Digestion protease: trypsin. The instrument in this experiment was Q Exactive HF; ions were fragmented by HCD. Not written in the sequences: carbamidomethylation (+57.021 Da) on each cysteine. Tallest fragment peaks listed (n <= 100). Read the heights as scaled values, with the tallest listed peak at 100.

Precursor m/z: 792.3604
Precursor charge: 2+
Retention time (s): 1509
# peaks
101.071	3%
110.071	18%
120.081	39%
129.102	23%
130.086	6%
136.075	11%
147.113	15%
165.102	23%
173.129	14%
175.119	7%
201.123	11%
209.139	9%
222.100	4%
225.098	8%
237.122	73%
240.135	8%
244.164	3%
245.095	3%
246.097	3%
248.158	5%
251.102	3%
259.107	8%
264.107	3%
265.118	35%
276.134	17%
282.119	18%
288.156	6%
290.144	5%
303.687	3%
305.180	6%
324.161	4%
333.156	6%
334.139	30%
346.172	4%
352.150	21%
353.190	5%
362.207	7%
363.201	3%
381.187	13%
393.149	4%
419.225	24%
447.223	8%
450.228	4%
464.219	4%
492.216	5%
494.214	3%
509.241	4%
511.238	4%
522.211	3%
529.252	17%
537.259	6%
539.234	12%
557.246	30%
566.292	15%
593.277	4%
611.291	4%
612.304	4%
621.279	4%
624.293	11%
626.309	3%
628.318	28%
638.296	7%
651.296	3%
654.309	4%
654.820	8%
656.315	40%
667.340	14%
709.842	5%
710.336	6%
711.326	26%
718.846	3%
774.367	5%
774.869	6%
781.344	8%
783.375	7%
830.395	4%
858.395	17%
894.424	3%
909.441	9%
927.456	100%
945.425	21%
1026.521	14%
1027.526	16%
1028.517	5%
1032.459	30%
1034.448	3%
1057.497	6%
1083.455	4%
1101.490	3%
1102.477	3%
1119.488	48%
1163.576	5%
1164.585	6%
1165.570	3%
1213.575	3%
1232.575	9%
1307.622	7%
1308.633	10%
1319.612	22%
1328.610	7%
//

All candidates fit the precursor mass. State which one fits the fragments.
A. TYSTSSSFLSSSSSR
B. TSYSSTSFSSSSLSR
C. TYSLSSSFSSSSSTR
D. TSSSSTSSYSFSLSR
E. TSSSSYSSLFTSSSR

Answer: C

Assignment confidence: almost certain, 99%
Peak annotations: 237.12 [a2]; 1119.49 [y11]; 120.08 [Imm-F]; 265.12 [b2]; 334.14 [b3-H2O]; 1032.46 [y10]; 711.33 [y7]; 1319.61 [y13]; 352.15 [b3]; 945.43 [y9]; 858.40 [y8]; 624.29 [y6]; 136.08 [Imm-Y]; 1232.58 [y12]; 447.22 [b4-H2O]; 175.12 [y1]; 537.26 [y5]; 288.16 [SLS internal]; 450.23 [y4]; 346.17 [y3-NH3]; 363.20 [y3]; 651.30 [y13-H2O++]